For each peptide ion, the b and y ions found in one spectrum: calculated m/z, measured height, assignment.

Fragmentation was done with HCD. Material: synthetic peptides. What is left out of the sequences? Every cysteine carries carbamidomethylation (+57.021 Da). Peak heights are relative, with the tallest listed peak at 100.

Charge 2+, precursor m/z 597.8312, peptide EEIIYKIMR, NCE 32
[175.119,19] y1,
[259.092,66] b2,
[306.159,10] y2,
[355.705,8] y5++,
[372.177,29] b3,
[412.247,15] y6++,
[419.243,20] y3,
[468.789,29] y7++,
[485.261,4] b4,
[533.310,8] y8++,
[547.338,37] y4,
[648.324,1] b5,
[710.402,100] y5,
[823.486,64] y6,
[889.503,1] b7,
[936.570,25] y7,
[1065.613,3] y8

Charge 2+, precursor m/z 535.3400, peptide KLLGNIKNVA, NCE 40
[189.123,49] y2,
[242.186,100] b2,
[303.166,11] y3,
[355.270,34] b3,
[414.751,6] y8++,
[431.261,83] y4,
[441.282,28] b8++,
[526.335,42] b5,
[544.345,16] y5,
[639.419,78] b6,
[715.410,26] y7,
[767.514,52] b7,
[828.494,23] y8,
[881.557,11] b8,
[941.578,14] y9

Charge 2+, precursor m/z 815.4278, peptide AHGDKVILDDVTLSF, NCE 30
[166.086,44] y1,
[209.103,62] b2,
[253.118,100] y2,
[266.125,8] b3,
[366.202,12] y3,
[381.152,7] b4,
[467.250,8] y4,
[475.259,18] b9++,
[509.247,13] b5,
[532.772,81] b10++,
[582.306,54] b11++,
[608.315,38] b6,
[632.830,88] b12++,
[689.372,18] b13++,
[721.399,53] b7,
[732.888,28] b14++,
[834.483,36] b8,
[949.510,23] b9,
[1064.537,41] b10,
[1163.605,48] b11,
[1264.653,36] b12,
[1377.737,11] b13,
[1421.752,6] y13

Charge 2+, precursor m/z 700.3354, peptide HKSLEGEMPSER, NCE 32
[175.119,11] y1,
[266.161,39] b2,
[353.193,3] b3,
[466.277,3] b4,
[488.246,9] y4,
[595.320,6] b5,
[619.287,14] y5,
[631.806,23] y11++,
[748.329,2] y6,
[781.384,1] b7,
[805.351,23] y7,
[912.424,3] b8,
[934.393,15] y8,
[1047.478,17] y9,
[1134.510,100] y10,
[1225.552,2] b11,
[1262.604,13] y11

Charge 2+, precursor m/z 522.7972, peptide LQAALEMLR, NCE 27
[175.119,4] y1,
[242.150,46] b2,
[288.203,2] y2,
[313.187,13] b3,
[331.189,1] y5++,
[366.707,1] y6++,
[384.224,4] b4,
[419.243,5] y3,
[466.255,6] y8++,
[497.308,1] b5,
[548.286,13] y4,
[626.351,1] b6,
[661.370,15] y5,
[732.407,22] y6,
[757.391,1] b7,
[803.444,100] y7,
[870.475,1] b8,
[931.503,6] y8